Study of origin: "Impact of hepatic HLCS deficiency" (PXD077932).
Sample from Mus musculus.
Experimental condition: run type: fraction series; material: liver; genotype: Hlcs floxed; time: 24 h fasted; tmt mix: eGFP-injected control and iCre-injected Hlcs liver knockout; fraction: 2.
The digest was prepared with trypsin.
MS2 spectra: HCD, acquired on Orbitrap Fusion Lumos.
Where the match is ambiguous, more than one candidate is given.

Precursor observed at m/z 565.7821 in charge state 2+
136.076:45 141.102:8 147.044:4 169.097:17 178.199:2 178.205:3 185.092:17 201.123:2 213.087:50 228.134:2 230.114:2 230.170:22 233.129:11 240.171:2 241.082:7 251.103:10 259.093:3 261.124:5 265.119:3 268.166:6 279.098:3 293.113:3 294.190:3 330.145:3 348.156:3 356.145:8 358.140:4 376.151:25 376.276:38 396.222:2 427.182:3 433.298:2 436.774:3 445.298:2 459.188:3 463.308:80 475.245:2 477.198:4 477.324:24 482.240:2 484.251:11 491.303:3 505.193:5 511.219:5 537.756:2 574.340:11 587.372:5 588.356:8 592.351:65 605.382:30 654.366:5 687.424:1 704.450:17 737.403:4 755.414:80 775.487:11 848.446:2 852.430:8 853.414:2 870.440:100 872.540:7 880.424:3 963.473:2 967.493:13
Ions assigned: 376.276 y1 +K[+229.1629] | 463.308 y2 +S | 592.351 y3 +E | 755.414 y4 +Y | 870.440 y5 +D | 967.493 y6 +P | 484.251 y6 2+ | 261.124 b2 +YP | 376.151 b3 +D | 445.298 y2-H2O | 574.340 y3-H2O | 737.403 y4-H2O | 852.430 y5-H2O | 853.414 y5-NH3 | 475.245 y6-H2O 2+ | 358.140 b3-H2O | 233.129 a2 | 348.156 a3 | 185.092 int(PD-CO) | 213.087 int(PD) | 251.103 int(DY-CO) | 265.119 int(YE-CO) | 279.098 int(DY) | 293.113 int(YE) | 505.193 int(PDYE) | 136.076 immonium Y | 230.170 intact tag
Shortlist:
#1 YPDYESK[+229.1629] (prob. 99%)
Formula: C49[13C]4H76N9[15N]O17 | Calculated monoisotopic mass: 1129.5494 Da | Matched intensity: 74% | Cleavages seen: 6 of 6 | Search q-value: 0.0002 | Protein match: Hypoxia up-regulated protein 1 (Hyou1, Q9JKR6) | Residues: 531-537 | Residues whose order the peaks leave open: none